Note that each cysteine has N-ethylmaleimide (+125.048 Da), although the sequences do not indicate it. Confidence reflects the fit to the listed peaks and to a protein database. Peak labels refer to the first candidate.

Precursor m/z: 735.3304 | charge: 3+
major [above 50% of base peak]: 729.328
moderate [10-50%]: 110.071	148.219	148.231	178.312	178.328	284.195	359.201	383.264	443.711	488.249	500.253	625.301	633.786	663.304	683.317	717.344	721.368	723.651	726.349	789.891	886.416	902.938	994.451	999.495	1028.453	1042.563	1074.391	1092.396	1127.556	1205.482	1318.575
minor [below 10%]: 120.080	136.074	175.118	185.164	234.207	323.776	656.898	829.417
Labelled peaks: y1 +R = 175.12, y3 +SP = 359.20, y4 +E = 488.25, y5 +H = 625.30, y7 +FN = 886.42, y7++ = 443.71, y8 +L = 999.50, y8++ = 500.25, y13++ = 721.37, y14++ +H = 789.89, y17++ +YDM = 994.45, y17+++ = 663.30, b10 = 1092.40, b11 +I = 1205.48, b12 +L = 1318.58, b10-H2O = 1074.39, prec-H2O+++ = 729.33, internal-GIL = 284.20, Imm-H = 110.07, Imm-F = 120.08, Imm-Y = 136.07
Call: ESYDMHASNGILFNHESPR
Confidence in the match: confident
Modifications: none
Elemental formula: C94H138N28O32S
Precursor error: -2.7 ppm
Intensity explained: 62%
Cleavages seen: 10 of 18

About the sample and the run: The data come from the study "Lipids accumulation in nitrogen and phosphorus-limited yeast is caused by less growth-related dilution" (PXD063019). Species in the dataset: Yarrowia lipolytica and Rhodotorula toruloides. Sample conditions: strain: IFO0880; material: cells; method: label-free data-dependent acquisition, Orbitrap Fusion Lumos. For digestion, trypsin was used. Method used for fragmentation: HCD.